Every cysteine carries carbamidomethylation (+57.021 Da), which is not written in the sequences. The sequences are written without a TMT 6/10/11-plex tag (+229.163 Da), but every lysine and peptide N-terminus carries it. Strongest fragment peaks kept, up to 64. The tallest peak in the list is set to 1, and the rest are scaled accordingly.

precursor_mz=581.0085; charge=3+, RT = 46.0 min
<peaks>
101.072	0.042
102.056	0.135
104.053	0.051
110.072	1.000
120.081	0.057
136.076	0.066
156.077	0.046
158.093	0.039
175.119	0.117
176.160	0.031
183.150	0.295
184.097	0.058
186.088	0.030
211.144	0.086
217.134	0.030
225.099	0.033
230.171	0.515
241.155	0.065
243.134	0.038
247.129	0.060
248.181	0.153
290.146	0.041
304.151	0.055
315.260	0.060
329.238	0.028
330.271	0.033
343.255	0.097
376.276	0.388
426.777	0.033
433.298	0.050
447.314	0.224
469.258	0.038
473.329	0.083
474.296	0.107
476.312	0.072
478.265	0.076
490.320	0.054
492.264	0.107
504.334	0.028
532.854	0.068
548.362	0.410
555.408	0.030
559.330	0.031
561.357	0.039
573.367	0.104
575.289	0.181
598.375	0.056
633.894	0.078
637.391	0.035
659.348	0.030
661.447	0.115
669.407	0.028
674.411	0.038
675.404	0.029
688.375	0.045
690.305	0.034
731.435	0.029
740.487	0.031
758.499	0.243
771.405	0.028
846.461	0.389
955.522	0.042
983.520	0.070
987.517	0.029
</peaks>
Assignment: IMVTGDHPITAK [confident]
Molecular formula: C72[13C]8H135N17[15N]2O21S | Monoisotopic mass: 1740.0010 Da | Share of listed intensity explained: 65% | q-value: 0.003 | Order not shown by the fragments: none
Fragment annotation:
<peaks>
101.072	0.042 (unknown)
102.056	0.135 (unknown)
104.053	0.051 (imm(M))
110.072	1.000 (imm(H))
120.081	0.057 (unknown)
136.076	0.066 (unknown)
156.077	0.046 (unknown)
158.093	0.039 (unknown)
175.119	0.117 (unknown)
176.160	0.031 (unknown)
183.150	0.295 (internal PI-CO)
184.097	0.058 (unknown)
186.088	0.030 (unknown)
211.144	0.086 (internal PI)
217.134	0.030 (unknown)
225.099	0.033 (unknown)
230.171	0.515 (intact tag)
241.155	0.065 (unknown)
243.134	0.038 (unknown)
247.129	0.060 (unknown)
248.181	0.153 (unknown)
290.146	0.041 (unknown)
304.151	0.055 (unknown)
315.260	0.060 (a1)
329.238	0.028 (unknown)
330.271	0.033 (unknown)
343.255	0.097 (b1)
376.276	0.388 (y1)
426.777	0.033 (unknown)
433.298	0.050 (unknown)
447.314	0.224 (y2)
469.258	0.038 (unknown)
473.329	0.083 (unknown)
474.296	0.107 (b2)
476.312	0.072 (unknown)
478.265	0.076 (unknown)
490.320	0.054 (unknown)
492.264	0.107 (b7²⁺)
504.334	0.028 (unknown)
532.854	0.068 (unknown)
548.362	0.410 (y3)
555.408	0.030 (unknown)
559.330	0.031 (unknown)
561.357	0.039 (unknown)
573.367	0.104 (b3)
575.289	0.181 (unknown)
598.375	0.056 (unknown)
633.894	0.078 (unknown)
637.391	0.035 (unknown)
659.348	0.030 (unknown)
661.447	0.115 (y4)
669.407	0.028 (unknown)
674.411	0.038 (b4)
675.404	0.029 (unknown)
688.375	0.045 (unknown)
690.305	0.034 (unknown)
731.435	0.029 (b5)
740.487	0.031 (y5-H2O)
758.499	0.243 (y5)
771.405	0.028 (unknown)
846.461	0.389 (b6)
955.522	0.042 (a7)
983.520	0.070 (b7)
987.517	0.029 (unknown)
</peaks>

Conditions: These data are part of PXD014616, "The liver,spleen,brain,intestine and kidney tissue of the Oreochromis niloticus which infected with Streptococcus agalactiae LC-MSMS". Organism of origin: Oreochromis niloticus niloticus. Cleaved with trypsin. The mass spectrometer used was Q Exactive, with HCD as the fragmentation method.